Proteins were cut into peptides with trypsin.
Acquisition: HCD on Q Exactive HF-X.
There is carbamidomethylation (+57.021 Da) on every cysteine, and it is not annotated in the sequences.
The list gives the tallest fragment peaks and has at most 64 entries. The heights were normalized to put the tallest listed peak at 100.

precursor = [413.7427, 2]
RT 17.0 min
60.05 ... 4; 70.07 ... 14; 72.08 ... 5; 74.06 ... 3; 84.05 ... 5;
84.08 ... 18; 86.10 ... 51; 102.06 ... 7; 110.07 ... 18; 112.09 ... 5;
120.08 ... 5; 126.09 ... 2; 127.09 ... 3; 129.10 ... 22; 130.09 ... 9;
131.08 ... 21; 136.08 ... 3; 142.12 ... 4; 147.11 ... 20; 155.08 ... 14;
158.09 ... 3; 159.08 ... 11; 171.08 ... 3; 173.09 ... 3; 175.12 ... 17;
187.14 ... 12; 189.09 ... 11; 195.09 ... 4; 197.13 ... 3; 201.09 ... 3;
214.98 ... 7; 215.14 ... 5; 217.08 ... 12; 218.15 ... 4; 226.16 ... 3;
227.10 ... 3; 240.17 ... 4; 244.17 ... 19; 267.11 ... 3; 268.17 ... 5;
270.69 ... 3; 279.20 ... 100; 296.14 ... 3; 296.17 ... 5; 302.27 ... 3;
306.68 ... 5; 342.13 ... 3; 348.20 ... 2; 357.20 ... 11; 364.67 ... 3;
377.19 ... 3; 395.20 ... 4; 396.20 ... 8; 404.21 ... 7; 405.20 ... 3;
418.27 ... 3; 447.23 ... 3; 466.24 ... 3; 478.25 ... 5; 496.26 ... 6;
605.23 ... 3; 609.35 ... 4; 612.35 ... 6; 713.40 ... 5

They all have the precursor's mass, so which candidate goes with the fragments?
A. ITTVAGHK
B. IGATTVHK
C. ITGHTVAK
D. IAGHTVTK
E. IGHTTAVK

C, ITGHTVAK. The matched b and y ions number 6 for A, 3 for B, 8 for C, 3 for D and 4 for E.

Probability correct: 95%
Peaks accounted for: y(1) (147.11), y(2) (218.15), y(4) (418.27), y(6) (612.35), y(6) 2+ (306.68), y(7) (713.40), y(7) 2+ (357.20), b(2) (215.14), y(1)-H2O (129.10), y(1)-NH3 (130.09), y(7)-H2O 2+ (348.20), b(2)-H2O (197.13), a(2) (187.14), a(3) (244.17), int TGH (296.14), int GHTV (395.20), immonium V (72.08), immonium T (74.06), immonium K-NH3 (84.08), immonium L/I (86.10), immonium H (110.07)